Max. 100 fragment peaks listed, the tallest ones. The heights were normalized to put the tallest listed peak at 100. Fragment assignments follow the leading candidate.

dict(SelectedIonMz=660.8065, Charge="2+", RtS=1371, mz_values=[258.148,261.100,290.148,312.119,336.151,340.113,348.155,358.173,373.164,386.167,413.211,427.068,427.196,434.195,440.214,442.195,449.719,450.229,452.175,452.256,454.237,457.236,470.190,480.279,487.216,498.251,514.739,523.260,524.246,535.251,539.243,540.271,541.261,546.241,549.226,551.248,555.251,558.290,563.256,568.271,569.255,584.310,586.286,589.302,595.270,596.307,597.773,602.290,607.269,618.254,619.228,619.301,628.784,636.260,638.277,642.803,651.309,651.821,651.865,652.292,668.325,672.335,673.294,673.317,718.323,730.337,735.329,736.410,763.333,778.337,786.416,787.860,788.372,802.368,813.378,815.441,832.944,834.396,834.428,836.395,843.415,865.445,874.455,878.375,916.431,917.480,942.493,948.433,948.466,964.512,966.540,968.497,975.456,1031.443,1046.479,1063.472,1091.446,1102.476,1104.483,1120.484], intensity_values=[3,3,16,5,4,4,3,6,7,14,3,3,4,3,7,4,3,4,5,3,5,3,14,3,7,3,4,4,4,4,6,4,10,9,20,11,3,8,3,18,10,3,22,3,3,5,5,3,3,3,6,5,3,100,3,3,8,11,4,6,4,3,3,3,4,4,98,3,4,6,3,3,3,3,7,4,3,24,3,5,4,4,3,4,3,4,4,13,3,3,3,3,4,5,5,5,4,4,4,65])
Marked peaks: y2 +DR 290.148 | y5 +GSD 549.226 | y6 +S 636.260 | y7 +V 735.329 | y8 +V 834.396 | y9 +N 948.433 | y10 +D 1063.472 | y11 +G 1120.484 | b3 +TVG 258.148 | b4 +D 373.164 | b5 +N 487.216 | b6 +V 586.286 | b10 916.431 | y6-H2O 618.254 | y6-NH3 619.228 | y11-H2O 1102.476 | b5-NH3 470.190 | b6-H2O 568.271 | b6-NH3 569.255 | b7-NH3 668.325 | a6 558.290 | prec-NH3++ 652.292 | int. VGDN 386.167
Candidate: TVGDNVVSGSDDR
Est. probability: 0.99
Modifications: none | Elemental formula: C51H85N17O24 | Monoisotopic mass: 1319.5953 Da | Precursor error: +2.4 ppm | Intensity explained: 59% | Backbone bonds with an ion: 9 of 12 | Source protein: WD repeat-containing protein 37 (WDR37, Q9Y2I8) | Residues: 376-388 | Organism: Homo sapiens | Residues the ladder does not order: T1-V2, G9-S10, D12-R13

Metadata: This sample is of Homo sapiens origin. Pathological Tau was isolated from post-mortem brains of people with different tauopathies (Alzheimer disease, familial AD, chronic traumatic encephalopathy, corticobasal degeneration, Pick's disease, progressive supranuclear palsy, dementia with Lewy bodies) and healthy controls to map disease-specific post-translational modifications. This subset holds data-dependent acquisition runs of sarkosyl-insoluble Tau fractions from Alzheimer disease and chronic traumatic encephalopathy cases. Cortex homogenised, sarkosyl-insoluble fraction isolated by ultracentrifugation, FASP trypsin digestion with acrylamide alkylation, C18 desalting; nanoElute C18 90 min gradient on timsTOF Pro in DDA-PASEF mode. Recorded for this sample: material: cerebral cortex; clinical group: chronic traumatic encephalopathy; extract: sarkosyl-insoluble fraction. Protein cleavage by trypsin. Measured on timsTOF Pro.